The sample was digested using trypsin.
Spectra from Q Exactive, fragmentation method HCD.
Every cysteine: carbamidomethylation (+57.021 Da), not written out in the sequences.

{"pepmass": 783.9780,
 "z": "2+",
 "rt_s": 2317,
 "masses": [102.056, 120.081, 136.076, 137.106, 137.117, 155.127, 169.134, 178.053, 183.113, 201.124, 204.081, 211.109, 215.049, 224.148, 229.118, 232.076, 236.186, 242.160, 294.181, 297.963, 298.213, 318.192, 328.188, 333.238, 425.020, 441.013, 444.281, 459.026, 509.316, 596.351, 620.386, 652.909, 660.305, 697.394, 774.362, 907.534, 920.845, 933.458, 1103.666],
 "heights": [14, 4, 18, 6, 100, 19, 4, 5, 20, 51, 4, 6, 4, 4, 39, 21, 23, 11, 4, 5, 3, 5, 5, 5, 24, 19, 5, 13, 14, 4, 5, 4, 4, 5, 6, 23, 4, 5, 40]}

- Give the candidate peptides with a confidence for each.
  * EVVK[Label:13C(6)15N(2)]PVPITSPAVSK[Label:13C(6)15N(2)]: 99%

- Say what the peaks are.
  137.12	y1-H2O
201.12	a2
1103.67	y11
229.12	b2
236.19	internal VK[Label:13C(6)15N(2)]
907.53	y9
155.13	y1
509.32	y5
102.06	a1
242.16	y2
211.11	b2-H2O
328.19	b3
697.39	y7
620.39	y12++
333.24	internal VK[Label:13C(6)15N(2)]P
596.35	y6
224.15	y2-H2O
294.18	internal PVP

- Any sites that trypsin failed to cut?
  Missed sites: 0.